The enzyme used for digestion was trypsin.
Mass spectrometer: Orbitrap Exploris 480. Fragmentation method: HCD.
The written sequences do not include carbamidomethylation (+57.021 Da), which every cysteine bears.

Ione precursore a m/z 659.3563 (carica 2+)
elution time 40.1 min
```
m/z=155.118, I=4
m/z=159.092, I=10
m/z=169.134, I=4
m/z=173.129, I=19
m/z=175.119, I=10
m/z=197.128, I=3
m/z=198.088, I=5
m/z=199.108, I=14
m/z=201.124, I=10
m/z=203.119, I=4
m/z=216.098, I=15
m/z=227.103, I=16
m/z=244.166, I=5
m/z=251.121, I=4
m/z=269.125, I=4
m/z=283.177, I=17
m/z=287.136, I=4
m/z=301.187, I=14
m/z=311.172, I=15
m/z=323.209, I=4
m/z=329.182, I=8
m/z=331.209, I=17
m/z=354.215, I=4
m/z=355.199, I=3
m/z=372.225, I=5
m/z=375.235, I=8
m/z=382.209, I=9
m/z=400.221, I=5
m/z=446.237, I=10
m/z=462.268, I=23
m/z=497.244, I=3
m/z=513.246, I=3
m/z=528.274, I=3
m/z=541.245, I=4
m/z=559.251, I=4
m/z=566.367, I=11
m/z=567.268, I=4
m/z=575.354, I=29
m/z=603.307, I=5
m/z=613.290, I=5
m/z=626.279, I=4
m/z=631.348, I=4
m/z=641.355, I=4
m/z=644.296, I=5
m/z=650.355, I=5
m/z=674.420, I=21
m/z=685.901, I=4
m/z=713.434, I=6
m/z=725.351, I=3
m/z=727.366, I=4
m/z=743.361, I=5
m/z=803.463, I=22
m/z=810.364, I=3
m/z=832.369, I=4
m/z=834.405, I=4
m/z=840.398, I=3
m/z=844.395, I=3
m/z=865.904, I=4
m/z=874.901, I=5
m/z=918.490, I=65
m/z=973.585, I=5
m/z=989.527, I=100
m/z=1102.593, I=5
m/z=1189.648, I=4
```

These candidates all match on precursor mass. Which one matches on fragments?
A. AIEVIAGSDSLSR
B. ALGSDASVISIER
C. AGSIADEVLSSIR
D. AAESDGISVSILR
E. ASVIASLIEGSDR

Selected: C, AGSIADEVLSSIR. b and y ions matched: 3 for A, 4 for B, 14 for C, 3 for D and 1 for E.

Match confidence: 0.99
Assigned peaks: y1 = 175.119; y3 = 375.235; y4 = 462.268; y5 = 575.354; y6 = 674.420; y7 = 803.463; y8 = 918.490; y9 = 989.527; y11 = 1189.648; b3 = 216.098; b4 = 329.182; b5 = 400.221; b7 = 644.296; b8 = 743.361; b3-H2O = 198.088; b4-H2O = 311.172; b5-H2O = 382.209; b7-H2O = 626.279; b8-H2O = 725.351; a4 = 301.187; a5 = 372.225; p-H2O²⁺ = 650.355; int SI-CO = 173.129; int SI = 201.124